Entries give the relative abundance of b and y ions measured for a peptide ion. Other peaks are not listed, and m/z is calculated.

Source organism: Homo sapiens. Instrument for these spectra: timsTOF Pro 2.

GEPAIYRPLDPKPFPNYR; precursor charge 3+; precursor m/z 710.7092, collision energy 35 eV
338.182 0.517 y2
355.161 0.263 b4
397.203 0.881 y6^2
461.251 0.300 y7^2
468.245 0.375 b5
509.777 0.561 y8^2
549.278 0.417 y4
631.309 0.289 b6
696.346 0.225 y5
750.410 0.269 y12^2
787.410 0.271 b7
791.425 0.287 b14^2
793.399 1.000 y6
831.941 0.305 y13^2
888.483 0.192 y14^2
921.494 0.234 y7
924.002 0.503 y15^2
972.528 0.318 y16^2
997.547 0.247 b9
1018.547 0.238 y8
1112.573 0.241 b10
1337.721 0.230 b12

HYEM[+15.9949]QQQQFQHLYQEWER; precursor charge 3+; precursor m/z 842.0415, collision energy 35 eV
417.166 0.776 b6^2
430.172 0.624 b3
490.241 0.263 y3
545.225 0.726 b8^2
580.778 1.000 y8^2
618.759 0.521 b9^2
619.283 0.521 y4
644.807 0.467 y9^2
747.342 0.404 y5
782.371 0.455 y11^2
807.860 0.612 b12^2
833.325 0.235 b6
846.400 0.486 y12^2
910.405 0.400 y6
910.429 0.424 y13^2
961.383 0.353 b7
974.458 0.553 y14^2
1017.942 0.380 b15^2
1023.489 0.400 y7
1089.442 0.412 b8
1112.497 0.506 y16^2
1160.548 0.302 y8
1175.503 0.361 b17^2
1194.029 0.333 y17^2

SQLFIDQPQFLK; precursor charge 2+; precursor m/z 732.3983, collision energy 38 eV
216.098 0.655 b2
329.182 1.000 b3
476.250 0.596 b4
535.324 0.587 y4
589.334 0.301 b5
632.377 0.614 y5
760.435 0.614 y6
875.462 0.372 y7
988.546 0.749 y8
1135.615 0.345 y9
1248.699 0.480 y10

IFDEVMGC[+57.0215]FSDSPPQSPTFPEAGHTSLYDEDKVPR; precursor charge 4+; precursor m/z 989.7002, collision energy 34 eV
604.298 0.487 b5
792.360 0.364 b7
794.392 0.526 y14^2
952.390 0.333 b8
1080.024 0.645 y19^2
1123.540 0.447 y20^2
1134.579 0.474 y9
1284.622 1.000 y23^2
1328.138 0.426 y24^2

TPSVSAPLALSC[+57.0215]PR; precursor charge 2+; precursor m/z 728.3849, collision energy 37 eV
272.172 0.132 y2
286.140 0.395 b3
385.208 1.000 b4
432.202 0.419 y3
472.240 0.410 b5
519.234 0.254 y4
543.277 0.812 b6
632.318 0.307 y5
703.356 0.237 y6
753.414 0.212 b8
816.440 0.385 y7
824.451 0.159 b9
913.492 0.800 y8
984.530 0.327 y9
1024.567 0.263 b11
1071.562 0.727 y10
1170.630 0.134 y11
1184.598 0.212 b12
1257.662 0.244 y12

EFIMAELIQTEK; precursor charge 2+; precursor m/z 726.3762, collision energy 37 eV
276.155 0.381 y2
277.118 0.900 b2
377.203 1.000 y3
390.202 0.875 b3
505.262 0.939 y4
521.243 0.528 b4
592.280 0.875 b5
618.346 0.493 y5
721.323 0.463 b6
731.430 0.225 y6
834.407 0.208 b7
860.472 0.632 y7
931.509 0.455 y8
947.491 0.281 b8
1062.550 0.182 y9
1175.634 0.299 y10

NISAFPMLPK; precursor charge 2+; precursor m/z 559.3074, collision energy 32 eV
228.134 0.593 b2
244.166 0.749 y2
315.166 0.455 b3
386.203 0.805 b4
585.343 0.615 y5
732.411 0.498 y6
803.448 0.333 y7
890.480 1.000 y8